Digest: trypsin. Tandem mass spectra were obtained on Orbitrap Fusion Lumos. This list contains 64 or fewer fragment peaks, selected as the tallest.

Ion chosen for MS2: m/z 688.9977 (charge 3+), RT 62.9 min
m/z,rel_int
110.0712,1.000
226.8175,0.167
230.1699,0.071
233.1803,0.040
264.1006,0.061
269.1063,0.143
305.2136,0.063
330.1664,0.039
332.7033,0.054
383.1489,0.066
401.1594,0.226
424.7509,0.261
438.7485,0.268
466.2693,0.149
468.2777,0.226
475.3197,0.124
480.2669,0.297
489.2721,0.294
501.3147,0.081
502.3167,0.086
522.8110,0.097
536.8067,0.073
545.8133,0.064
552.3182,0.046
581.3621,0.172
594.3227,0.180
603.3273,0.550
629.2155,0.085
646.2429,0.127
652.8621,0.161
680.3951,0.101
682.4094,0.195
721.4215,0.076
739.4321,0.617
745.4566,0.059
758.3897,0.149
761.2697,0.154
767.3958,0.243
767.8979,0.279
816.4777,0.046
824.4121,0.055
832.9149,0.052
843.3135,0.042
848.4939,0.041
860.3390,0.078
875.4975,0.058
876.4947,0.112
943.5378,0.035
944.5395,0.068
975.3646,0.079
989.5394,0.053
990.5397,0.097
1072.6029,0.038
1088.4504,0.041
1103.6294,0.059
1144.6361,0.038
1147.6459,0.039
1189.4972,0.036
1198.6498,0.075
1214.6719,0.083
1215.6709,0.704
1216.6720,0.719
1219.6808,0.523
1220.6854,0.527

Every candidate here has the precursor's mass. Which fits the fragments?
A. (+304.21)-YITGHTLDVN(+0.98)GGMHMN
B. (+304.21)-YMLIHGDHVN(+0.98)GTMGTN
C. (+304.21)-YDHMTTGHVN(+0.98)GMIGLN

A. b and y ions matched: 20 for A, 1 for B and 1 for C.

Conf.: confident, 99%
Peak assignments:
110.07 → imm(H)
264.10 → y2
269.11 → internal-MH
305.21 → intact tag
330.17 → internal-TLD
383.15 → y3-H2O
401.16 → y3
438.75 → b5(2+)
468.28 → b1
480.27 → b6-H2O(2+)
489.27 → b6(2+)
536.81 → b7-H2O(2+)
545.81 → b7(2+)
581.36 → b2
594.32 → b8-H2O(2+)
603.33 → b8(2+)
629.22 → y6-NH3
646.24 → y6
652.86 → b9(2+)
682.41 → b3
721.42 → b4-H2O
739.43 → b4
758.39 → b12-H2O(2+)
761.27 → y7
767.40 → b12(2+)
767.90 → b12(2+) iso1
832.91 → b13(2+)
843.31 → y8-NH3
848.49 → a5
860.34 → y8
876.49 → b5
975.36 → y9
1072.60 → b7-H2O
1088.45 → y10
1189.50 → y11